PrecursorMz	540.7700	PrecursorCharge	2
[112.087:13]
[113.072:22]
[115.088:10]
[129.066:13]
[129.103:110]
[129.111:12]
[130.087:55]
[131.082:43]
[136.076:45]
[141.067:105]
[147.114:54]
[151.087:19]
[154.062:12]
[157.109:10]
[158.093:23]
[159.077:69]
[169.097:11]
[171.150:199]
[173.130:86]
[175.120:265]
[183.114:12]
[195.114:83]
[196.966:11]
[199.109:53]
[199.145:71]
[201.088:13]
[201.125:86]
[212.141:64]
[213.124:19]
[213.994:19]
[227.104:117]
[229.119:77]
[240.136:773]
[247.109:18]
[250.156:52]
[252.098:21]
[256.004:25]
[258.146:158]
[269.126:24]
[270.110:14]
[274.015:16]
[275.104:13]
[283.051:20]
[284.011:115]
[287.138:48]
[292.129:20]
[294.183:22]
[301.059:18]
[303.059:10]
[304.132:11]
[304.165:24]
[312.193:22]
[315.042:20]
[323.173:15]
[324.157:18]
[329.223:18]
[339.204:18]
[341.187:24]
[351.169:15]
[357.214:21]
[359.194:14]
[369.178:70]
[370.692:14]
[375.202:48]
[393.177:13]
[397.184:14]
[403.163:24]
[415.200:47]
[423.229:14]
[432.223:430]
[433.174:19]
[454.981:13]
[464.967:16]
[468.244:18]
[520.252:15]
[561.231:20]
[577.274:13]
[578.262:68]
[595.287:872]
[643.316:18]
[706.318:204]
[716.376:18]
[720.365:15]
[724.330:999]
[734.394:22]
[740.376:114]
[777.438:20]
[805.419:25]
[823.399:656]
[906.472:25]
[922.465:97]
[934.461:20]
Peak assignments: y6 at 724.330, y5 at 595.287, b3-H2O at 240.136, y7 at 823.399, y4 at 432.223, y1 at 175.120, y6-H2O at 706.318, VV-CO internal at 171.150, b3 at 258.146, b2-H2O at 141.067, y8 at 922.465, TV internal at 201.125, TV-CO internal at 173.130, VE internal at 229.119, VV internal at 199.145, b2 at 159.077, y5-NH3 at 578.262, y3 at 375.202, y2-NH3 at 287.138, y4-NH3 at 415.200, imm Y at 136.076, a2 at 131.082, y2 at 304.165, y1-NH3 at 158.093, b4 at 357.214, YGA internal at 292.129, b5-H2O at 468.244, b4-H2O at 339.204, a4 at 329.223, y5-H2O at 577.274, GA internal at 129.066, imm R-NH3 at 112.087, AE internal at 201.088, TV-H2O internal at 183.114, y1-H2O at 157.109
Candidate: GTVVEYGAER (0.99)
Modified residues: none; Chemical formula: C46H73N13O17; Matched intensity: 77%; Bond coverage: 8 of 9; Protein's organism: Homo sapiens

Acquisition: Sampled organism(s): Homo sapiens. Fragment ions were generated by HCD.